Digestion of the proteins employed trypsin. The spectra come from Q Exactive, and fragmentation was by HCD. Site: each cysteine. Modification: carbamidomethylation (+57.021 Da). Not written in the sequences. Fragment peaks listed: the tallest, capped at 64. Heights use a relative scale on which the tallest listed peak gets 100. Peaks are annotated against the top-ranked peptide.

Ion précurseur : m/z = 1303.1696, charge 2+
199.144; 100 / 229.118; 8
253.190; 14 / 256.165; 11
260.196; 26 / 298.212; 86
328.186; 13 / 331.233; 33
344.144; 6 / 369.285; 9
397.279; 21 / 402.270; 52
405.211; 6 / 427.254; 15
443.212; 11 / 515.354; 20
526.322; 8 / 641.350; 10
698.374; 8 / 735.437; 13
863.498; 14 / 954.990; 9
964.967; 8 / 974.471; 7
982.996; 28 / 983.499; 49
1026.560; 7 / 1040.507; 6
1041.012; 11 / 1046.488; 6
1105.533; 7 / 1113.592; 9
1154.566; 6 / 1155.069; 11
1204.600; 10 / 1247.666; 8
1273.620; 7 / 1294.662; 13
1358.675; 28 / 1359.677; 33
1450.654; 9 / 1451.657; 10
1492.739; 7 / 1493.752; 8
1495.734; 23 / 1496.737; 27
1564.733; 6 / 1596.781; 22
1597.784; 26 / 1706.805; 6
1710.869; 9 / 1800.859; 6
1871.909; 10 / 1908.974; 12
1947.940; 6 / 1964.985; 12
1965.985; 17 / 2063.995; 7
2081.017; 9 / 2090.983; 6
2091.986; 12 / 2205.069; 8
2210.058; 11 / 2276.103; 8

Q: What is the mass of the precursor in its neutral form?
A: 2604.325 Da, found by subtracting 1.00728 from the m/z and multiplying the difference by 2.

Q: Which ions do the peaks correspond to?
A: 260.196 [y2], 331.233 [y3], 402.270 [y4], 515.354 [y5], 735.437 [y7], 863.498 [y9], 1026.560 [y10], 1113.592 [y11], 1358.675 [y14], 1495.734 [y15], 1596.781 [y16], 1964.985 [y20], 982.996 [y20++], 1040.507 [y21++], 1154.566 [y23++], 199.144 [b2], 298.212 [b3], 397.279 [b4], 526.322 [b5], 641.350 [b6], 698.374 [b7], 1247.666 [b12], 1492.739 [b15], 2090.983 [b21], 369.285 [a4], 1294.662 [precursor-NH3++], 229.118 [int VE], 256.165 [int IAA], 328.186 [int VVE], 344.144 [int VED], 405.211 [int AGYI], 427.254 [int VVVE], 443.212 [int VVED], 983.499 [y20++ 13C], 1041.012 [y21++ 13C], 1155.069 [y23++ 13C], 1359.677 [y14 13C], 1493.752 [b15 13C], 1496.737 [y15 13C], 1597.784 [y16 13C], 1965.985 [y20 13C], 2091.986 [b21 13C]

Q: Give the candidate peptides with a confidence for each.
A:
1. VVVVEDGPTLTHGGMSYGAGYIAAIK (confidence 0.99)